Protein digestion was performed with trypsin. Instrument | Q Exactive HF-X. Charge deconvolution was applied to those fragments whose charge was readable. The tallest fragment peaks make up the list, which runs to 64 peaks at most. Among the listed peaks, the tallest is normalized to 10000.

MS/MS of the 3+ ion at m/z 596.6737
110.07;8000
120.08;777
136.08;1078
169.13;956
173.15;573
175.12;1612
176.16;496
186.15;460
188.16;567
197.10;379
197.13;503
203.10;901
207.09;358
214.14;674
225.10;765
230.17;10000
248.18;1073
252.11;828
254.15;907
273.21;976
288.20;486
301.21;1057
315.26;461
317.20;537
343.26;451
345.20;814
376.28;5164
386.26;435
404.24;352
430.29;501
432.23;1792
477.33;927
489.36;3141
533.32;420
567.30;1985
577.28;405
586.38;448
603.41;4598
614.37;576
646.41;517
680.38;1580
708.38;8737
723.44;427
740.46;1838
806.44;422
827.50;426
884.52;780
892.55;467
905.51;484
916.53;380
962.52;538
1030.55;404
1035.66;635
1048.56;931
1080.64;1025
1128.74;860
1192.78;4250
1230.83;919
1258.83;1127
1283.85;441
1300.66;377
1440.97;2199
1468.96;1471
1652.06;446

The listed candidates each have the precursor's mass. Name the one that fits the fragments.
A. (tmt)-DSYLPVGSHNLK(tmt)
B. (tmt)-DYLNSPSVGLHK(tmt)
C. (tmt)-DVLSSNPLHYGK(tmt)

Option A, (tmt)-DSYLPVGSHNLK(tmt).

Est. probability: 99%
Interpreted peaks:
mz,ion
110.07,imm(H)
136.08,imm(Y)
169.13,PV-CO internal
197.10,SH-CO internal
197.13,PV internal
207.09,SH-H2O internal
225.10,SH internal
230.17,intact tag
252.11,HN internal
254.15,PVG internal
317.20,a1
345.20,b1
376.28,y1
404.24,a2
432.23,b2
489.36,y2
567.30,a3
577.28,b3-H2O
586.38,y3-NH3
603.41,y3
680.38,a4
708.38,b4
723.44,y4-NH3
740.46,y4
827.50,y5
884.52,y6
1030.55,b8-H2O
1048.56,b8
1080.64,y8